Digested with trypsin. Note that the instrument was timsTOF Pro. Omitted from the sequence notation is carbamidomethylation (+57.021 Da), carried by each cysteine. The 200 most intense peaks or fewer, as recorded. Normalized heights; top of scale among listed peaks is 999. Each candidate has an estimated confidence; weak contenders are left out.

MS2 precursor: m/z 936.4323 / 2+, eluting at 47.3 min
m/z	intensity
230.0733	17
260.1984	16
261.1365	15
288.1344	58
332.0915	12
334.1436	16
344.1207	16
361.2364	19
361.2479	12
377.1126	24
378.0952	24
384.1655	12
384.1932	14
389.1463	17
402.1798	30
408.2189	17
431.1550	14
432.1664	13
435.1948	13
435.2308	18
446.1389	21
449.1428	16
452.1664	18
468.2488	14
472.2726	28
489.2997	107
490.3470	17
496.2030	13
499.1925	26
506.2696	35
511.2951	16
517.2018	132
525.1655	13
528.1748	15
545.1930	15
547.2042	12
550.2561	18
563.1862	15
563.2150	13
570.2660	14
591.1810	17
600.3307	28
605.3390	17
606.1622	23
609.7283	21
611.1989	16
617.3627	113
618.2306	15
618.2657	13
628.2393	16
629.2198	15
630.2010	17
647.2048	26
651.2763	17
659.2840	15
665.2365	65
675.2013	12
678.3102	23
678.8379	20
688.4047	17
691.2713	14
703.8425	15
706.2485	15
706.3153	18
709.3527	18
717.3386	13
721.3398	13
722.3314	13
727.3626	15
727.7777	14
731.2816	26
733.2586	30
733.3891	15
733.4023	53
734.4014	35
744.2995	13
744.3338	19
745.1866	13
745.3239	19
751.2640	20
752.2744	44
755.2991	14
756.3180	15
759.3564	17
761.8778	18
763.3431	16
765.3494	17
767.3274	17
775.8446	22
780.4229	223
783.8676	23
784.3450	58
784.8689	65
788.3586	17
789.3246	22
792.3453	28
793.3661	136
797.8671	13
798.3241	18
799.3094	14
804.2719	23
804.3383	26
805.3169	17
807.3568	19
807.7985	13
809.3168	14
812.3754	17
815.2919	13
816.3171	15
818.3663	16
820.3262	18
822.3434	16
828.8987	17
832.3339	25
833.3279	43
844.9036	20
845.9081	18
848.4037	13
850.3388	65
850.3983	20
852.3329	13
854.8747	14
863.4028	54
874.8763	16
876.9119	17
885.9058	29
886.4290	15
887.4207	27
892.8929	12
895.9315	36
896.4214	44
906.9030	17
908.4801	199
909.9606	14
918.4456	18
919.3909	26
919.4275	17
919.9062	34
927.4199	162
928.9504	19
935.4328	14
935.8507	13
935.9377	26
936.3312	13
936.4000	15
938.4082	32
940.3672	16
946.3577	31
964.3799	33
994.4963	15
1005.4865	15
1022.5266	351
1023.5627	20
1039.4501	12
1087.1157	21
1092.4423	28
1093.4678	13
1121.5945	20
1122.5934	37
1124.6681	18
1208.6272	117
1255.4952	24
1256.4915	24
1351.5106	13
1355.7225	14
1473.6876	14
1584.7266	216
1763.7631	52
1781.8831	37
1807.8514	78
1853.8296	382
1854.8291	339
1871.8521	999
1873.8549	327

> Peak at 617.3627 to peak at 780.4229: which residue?
The residue mass of tyrosine (Y) is 163.0633, which matches the gap of 163.0602.

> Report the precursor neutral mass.
A neutral mass of 1870.850 Da follows from (m/z − 1.00728) × 2.

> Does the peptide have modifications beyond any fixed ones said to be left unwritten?
Yes, as follows: oxidation on M5.

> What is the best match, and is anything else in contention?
{"TWNDM(+15.99)SVNQYQQTLK": "99%"}

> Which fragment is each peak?
| m/z | ion |
|---|---|
| 260.1984 | y2 |
| 288.1344 | b2 |
| 334.1436 | internal M(+15.99)SV |
| 361.2479 | y3 |
| 377.1126 | internal NDM(+15.99) |
| 384.1655 | b3-H2O |
| 402.1798 | b3 |
| 472.2726 | y4-NH3 |
| 489.2997 | y4 |
| 499.1925 | b4-H2O |
| 517.2018 | b4 |
| 563.1862 | internal WNDM(+15.99) |
| 600.3307 | y5-NH3 |
| 617.3627 | y5 |
| 647.2048 | b5-NH3 |
| 733.2586 | b6-H2O |
| 751.2640 | b6 |
| 780.4229 | y6 |
| 783.8676 | y13-H2O++ |
| 784.3450 | y13-NH3++ |
| 822.3434 | a7 |
| 832.3339 | b7-H2O |
| 850.3388 | b7 |
| 876.9119 | y14-H2O++ |
| 885.9058 | y14++ |
| 908.4801 | y7 |
| 927.4199 | parent-H2O++ |
| 946.3577 | b8-H2O |
| 964.3799 | b8 |
| 1005.4865 | y8-NH3 |
| 1022.5266 | y8 |
| 1092.4423 | b9 |
| 1121.5945 | y9 |
| 1208.6272 | y10 |
| 1255.4952 | b10 |
| 1256.4915 | b10 13C |
| 1584.7266 | y13 |
| 1871.8521 | parent |

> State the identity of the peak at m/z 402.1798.
It is b3 at m/z 402.1798: the first 3 residues (TWN), charge 1+.

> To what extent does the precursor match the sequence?
Error in ppm: -1.0 (calculated m/z 936.4333).

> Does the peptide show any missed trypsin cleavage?
No missed cleavages.

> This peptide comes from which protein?
DBH-like monooxygenase protein 2 homolog (LOC113120504, A0A6P6RLI1, Carassius auratus), residues 503 to 517.